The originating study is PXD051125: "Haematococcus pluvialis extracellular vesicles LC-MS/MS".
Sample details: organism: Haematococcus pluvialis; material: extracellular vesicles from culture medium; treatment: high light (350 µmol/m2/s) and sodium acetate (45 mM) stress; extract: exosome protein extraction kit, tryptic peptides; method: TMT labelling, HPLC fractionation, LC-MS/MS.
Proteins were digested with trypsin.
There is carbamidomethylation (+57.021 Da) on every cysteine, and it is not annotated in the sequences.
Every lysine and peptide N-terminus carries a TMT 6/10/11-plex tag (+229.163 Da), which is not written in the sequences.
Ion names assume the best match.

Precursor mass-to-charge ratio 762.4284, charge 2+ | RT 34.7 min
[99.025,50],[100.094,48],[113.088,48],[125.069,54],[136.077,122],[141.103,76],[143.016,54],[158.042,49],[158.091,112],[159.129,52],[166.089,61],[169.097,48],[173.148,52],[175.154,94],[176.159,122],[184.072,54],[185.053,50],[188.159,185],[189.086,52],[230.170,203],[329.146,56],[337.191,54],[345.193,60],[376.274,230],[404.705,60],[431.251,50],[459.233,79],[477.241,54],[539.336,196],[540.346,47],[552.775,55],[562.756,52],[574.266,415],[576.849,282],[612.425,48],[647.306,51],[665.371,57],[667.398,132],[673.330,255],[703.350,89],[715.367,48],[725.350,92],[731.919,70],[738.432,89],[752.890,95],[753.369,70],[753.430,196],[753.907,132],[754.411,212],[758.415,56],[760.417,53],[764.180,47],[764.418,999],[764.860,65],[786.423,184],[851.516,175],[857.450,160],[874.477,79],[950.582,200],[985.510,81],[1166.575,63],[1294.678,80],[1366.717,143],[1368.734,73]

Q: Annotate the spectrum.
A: 376.274 is y1 +K; 539.336 is y2 +Y; 667.398 is y3 +Q; 738.432 is y4 +A; 851.516 is y5 +L; 950.582 is y6 +V; 345.193 is b1 +D; 459.233 is b2 +N; 574.266 is b3 +D; 673.330 is b4 +V; 786.423 is b5 +L; 857.450 is b6 +A; 985.510 is b7 +Q; 753.907 is parent-NH3(2+); 329.146 is int NDV; 136.077 is imm Y; 230.170 is cleaved tag; 754.411 is parent-NH3(2+) M+1

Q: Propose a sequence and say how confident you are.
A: DNDVLAQYK
Probability: 99%
Competing matches: none in contention

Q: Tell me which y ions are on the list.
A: y1, y2, y3, y4, y5 and y6.

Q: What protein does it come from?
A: Importin N-terminal domain-containing protein (HaLaN_02300, A0A699YWV9, Haematococcus lacustris), residues 94 to 102; the same sequence is also encoded elsewhere (other genes: 1).

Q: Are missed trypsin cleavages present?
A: No, none.

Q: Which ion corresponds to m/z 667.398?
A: The ion y3 accounts for m/z 667.398: the last 3 residues (QYK), charge 1+.